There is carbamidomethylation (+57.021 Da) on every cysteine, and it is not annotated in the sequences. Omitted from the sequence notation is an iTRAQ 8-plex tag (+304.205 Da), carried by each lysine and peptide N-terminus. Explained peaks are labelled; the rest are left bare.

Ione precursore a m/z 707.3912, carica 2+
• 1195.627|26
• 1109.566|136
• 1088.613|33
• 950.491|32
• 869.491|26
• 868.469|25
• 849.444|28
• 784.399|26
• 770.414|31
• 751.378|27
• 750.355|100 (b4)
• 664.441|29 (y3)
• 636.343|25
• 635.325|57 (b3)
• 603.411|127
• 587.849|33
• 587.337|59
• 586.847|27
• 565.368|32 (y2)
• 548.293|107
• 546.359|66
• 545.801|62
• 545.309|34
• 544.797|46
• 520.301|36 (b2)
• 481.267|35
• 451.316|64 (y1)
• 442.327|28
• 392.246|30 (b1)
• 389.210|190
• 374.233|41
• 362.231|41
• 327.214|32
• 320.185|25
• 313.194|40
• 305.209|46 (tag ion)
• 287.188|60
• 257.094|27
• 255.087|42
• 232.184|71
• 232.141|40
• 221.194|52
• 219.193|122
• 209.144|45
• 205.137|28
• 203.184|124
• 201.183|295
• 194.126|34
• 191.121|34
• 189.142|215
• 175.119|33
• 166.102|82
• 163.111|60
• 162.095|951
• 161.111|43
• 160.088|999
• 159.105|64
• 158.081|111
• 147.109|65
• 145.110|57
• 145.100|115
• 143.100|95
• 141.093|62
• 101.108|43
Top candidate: SQDDVNK - strong
Molecular formula: C45[13C]14H100N16[15N]2O21; Monoisotopic mass: 1412.7721 Da; Mass error: -3.0 ppm; Matched intensity: 7%; Cleavages seen: 6 of 6; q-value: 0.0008; Taxon: Homo sapiens

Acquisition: This one is from Homo sapiens. Recorded for this sample: material: uterosacral ligament connective tissue. The digestion used trypsin. Spectrometer: Q Exactive.